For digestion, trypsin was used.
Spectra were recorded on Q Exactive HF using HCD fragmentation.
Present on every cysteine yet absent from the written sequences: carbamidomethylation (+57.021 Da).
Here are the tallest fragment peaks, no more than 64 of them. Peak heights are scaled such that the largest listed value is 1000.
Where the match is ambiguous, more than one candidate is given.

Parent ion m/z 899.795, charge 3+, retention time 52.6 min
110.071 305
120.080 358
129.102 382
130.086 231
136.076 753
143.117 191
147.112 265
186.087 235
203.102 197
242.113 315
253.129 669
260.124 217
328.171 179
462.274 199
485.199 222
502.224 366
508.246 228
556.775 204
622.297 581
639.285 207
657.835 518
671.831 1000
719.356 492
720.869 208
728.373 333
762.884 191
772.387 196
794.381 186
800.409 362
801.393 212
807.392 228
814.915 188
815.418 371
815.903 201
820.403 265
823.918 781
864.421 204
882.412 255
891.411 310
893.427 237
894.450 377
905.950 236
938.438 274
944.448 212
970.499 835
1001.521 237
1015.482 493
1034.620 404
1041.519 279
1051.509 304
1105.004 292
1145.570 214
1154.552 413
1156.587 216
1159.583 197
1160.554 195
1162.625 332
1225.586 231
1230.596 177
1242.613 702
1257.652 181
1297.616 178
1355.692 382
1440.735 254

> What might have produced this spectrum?
* GQEEIHIHAPMVISNAGIFNTYQK (prob. 0.90)

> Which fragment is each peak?
imm H (110.071) | imm F (120.080) | y_1-H2O (129.102) | y_1-NH3 (130.086) | imm Y (136.076) | y_1 (147.112) | b_2 (186.087) | internal PMV (328.171) | b_9²⁺ (508.246) | b_10²⁺ (556.775) | b_11²⁺ (622.297) | b_12²⁺ (671.831) | b_13-H2O²⁺ (719.356) | b_13²⁺ (728.373) | b_14-H2O²⁺ (762.884) | y_6 (800.409) | b_7 (807.392) | b_15-NH3²⁺ (820.403) | b_16²⁺ (864.421) | b_8 (944.448) | y_8 (970.499) | b_9 (1015.482) | y_9 (1041.519) | b_11-H2O (1225.586) | y_11 (1242.613) | y_12 (1355.692)

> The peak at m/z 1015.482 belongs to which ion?
You are looking at b_9 at m/z 1015.482, which corresponds to the first 9 residues (GQEEIHIHA), charge 1+.

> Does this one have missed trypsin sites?
It has none.

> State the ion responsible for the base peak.
m/z 671.831 = b_12²⁺; the first 12 residues (GQEEIHIHAPMV), charge 2+.